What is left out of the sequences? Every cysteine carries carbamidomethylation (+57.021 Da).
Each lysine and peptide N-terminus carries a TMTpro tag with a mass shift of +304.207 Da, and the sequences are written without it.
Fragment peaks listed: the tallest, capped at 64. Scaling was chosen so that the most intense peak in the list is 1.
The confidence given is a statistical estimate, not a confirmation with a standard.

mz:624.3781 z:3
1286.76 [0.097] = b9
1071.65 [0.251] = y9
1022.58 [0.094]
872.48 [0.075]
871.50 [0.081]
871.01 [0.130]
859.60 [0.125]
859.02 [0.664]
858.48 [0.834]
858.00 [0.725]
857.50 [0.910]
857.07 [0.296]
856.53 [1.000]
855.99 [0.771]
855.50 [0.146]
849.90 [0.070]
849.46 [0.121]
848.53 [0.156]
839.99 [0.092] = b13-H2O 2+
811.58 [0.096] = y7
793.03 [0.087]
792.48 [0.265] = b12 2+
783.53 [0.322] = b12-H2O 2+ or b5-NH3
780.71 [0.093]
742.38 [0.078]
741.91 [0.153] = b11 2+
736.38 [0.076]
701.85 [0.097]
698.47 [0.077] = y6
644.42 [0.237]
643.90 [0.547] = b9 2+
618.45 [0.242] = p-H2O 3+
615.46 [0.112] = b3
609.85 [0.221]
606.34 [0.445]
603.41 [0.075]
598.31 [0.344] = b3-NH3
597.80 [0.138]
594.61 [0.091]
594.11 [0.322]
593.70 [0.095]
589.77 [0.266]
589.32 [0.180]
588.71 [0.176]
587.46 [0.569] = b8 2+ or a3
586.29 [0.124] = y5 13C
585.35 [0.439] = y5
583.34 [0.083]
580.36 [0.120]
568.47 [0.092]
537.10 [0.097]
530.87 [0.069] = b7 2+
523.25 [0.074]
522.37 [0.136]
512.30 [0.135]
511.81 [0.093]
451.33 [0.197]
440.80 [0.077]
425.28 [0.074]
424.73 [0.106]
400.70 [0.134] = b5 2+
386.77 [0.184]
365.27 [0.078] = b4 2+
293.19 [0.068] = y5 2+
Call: GRPNAPYLIPVTLR (firm, 99%)
Mods: only the fixed ones
Error: +0.6 ppm
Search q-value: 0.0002
Residues the ladder does not order: G1-P3, P6-Y7, P10-V11, L13-R14

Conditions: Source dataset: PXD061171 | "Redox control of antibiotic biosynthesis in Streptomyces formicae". The sample originates from Streptomyces formicae. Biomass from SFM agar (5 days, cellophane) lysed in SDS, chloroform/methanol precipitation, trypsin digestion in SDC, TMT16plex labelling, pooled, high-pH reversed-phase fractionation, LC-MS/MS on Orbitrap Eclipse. Sample details: material: whole-cell biomass; medium: SFM agar; time: 5 days growth. The protease used was trypsin. Instrument: Orbitrap Eclipse; fragmentation: CID. Fragment masses are of low resolution, good to about 0.5 m/z.